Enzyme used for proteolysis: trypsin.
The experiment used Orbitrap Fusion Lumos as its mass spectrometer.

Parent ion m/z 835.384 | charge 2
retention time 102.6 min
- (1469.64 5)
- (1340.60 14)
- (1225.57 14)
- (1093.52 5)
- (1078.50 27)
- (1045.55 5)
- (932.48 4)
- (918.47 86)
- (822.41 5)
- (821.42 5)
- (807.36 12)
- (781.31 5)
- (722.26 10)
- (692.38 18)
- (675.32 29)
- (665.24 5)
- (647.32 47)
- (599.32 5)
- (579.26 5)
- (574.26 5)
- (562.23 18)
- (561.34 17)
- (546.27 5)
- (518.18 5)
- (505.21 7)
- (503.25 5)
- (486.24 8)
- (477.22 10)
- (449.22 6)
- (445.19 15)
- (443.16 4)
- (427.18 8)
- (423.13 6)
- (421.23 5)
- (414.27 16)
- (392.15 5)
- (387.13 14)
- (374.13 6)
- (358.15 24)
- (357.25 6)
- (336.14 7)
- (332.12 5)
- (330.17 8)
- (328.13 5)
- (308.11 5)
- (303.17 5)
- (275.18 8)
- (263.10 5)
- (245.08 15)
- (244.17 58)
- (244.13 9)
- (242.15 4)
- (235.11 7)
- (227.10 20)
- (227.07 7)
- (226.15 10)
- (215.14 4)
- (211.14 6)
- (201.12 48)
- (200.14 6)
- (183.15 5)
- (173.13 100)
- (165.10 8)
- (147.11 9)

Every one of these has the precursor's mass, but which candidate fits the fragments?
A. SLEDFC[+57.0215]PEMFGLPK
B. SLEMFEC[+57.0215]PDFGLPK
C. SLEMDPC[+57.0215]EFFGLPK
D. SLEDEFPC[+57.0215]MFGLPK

Answer A: SLEDFC[+57.0215]PEMFGLPK.

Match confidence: 99%
Interpreted peaks:
173.13	a2
918.47	y8
244.17	y2
201.12	b2
675.32	internal-PEMFGL
1078.50	y9
227.10	internal-PE
692.38	y6
562.23	internal-PEMFG
561.34	y5
414.27	y4
445.19	b4
245.08	internal-ED
387.13	internal-C[+57.0215]PE
1225.57	y10
1340.60	y11
226.15	y2-H2O
147.11	y1
330.17	b3
427.18	b4-H2O
235.11	internal-DF-CO
505.21	internal-PEMF
227.07	internal-ED-H2O
336.14	internal-MFG
357.25	y3
211.14	internal-LP
374.13	internal-EDF-H2O
423.13	internal-DFC[+57.0215]
449.22	internal-MFGL
821.42	y7
183.15	internal-LP-CO
308.11	internal-FC[+57.0215]
392.15	internal-EDF
1469.64	y12
263.10	internal-DF